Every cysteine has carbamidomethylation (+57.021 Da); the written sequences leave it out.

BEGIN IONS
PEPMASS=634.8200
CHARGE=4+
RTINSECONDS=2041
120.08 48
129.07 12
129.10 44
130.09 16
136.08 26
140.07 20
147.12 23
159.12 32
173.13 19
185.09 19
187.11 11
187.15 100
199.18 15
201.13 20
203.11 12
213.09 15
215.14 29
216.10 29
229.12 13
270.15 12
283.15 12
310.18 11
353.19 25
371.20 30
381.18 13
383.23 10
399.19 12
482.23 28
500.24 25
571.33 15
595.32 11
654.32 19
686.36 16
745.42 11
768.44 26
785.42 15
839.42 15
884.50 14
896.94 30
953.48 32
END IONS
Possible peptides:
1) ETSVTILDSSEEDKEKEEVAAVK | 0.90
Mods: none | Chemical formula: C106H178N26O45 | Calculated mass: 2535.2439 Da | Mass error: +2.7 ppm | Share of listed intensity explained: 34% | From protein: Sperm surface protein Sp17 (SPA17, Q15506) | Species: Homo sapiens
Fragment ions: y_1-H2O 129.10 | y_3++ 159.12 | y_17++ 953.48 | y_16++ 896.94 | internal EVAA 371.20 | b_5-H2O 500.24 | y_1 147.12 | y_1-NH3 130.09 | b_2-H2O 213.09 | y_15++ 839.42 | a_2 203.11 | b_4-H2O 399.19 | y_7 745.42

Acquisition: organism=Homo sapiens. Ion dissociation was performed by HCD.